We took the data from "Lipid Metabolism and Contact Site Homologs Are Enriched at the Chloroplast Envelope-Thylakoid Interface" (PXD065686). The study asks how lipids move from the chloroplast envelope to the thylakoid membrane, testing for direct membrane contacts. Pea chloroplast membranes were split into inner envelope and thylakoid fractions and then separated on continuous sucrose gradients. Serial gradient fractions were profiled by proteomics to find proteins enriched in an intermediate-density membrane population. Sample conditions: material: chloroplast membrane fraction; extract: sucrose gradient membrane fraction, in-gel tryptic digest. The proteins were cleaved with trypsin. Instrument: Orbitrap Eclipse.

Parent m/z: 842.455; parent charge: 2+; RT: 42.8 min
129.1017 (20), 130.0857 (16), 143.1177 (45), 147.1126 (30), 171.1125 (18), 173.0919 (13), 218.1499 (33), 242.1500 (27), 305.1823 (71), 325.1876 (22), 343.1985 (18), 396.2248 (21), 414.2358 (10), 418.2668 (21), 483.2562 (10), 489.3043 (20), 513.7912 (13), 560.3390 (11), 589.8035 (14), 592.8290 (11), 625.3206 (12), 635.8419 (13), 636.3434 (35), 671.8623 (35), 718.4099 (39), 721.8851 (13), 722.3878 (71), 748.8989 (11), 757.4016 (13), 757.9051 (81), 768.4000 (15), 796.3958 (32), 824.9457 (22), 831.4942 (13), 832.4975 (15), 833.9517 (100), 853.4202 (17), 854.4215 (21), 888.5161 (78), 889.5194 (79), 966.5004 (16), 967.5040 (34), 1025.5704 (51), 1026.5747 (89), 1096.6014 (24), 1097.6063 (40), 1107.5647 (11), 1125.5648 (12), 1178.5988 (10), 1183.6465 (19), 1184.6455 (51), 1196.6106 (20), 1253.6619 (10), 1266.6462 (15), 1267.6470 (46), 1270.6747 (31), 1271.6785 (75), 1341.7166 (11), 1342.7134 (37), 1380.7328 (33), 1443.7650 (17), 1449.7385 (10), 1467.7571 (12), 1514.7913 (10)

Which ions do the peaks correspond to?
- y1 +K, 147.1126
- y2 +A, 218.1499
- y3 +S, 305.1823
- y4 +L, 418.2668
- y5 +A, 489.3043
- y6 +A, 560.3390
- y8 +GT, 718.4099
- y9 +L, 831.4942
- y10 +G, 888.5161
- y11 +H, 1025.5704
- y13 +SA, 1183.6465
- y14 +S, 1270.6747
- y14(2+), 635.8419
- y15 +A, 1341.7166
- y16(2+) +T, 721.8851
- y17(2+) +A, 757.4016
- b2 +GI, 171.1125
- b3 +A, 242.1500
- b4 +T, 343.1985
- b5 +A, 414.2358
- b9, 796.3958
- b10 +G, 853.4202
- b11 +L, 966.5004
- b15, 1266.6462
- y1-18, 129.1017
- y1-17, 130.0857
- b4-18, 325.1876
- b5-18, 396.2248
- b6-18, 483.2562
- a2, 143.1177
- a9, 768.4000
- internal-AT, 173.0919
- y10 13C, 889.5194

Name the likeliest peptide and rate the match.
GIATASSAHGLGTAALSAK (prob. 0.99)

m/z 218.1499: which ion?
Ion: y2. m/z: 218.1499. Corresponds to the last 2 residues (AK), charge 1+.

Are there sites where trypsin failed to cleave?
No site was missed.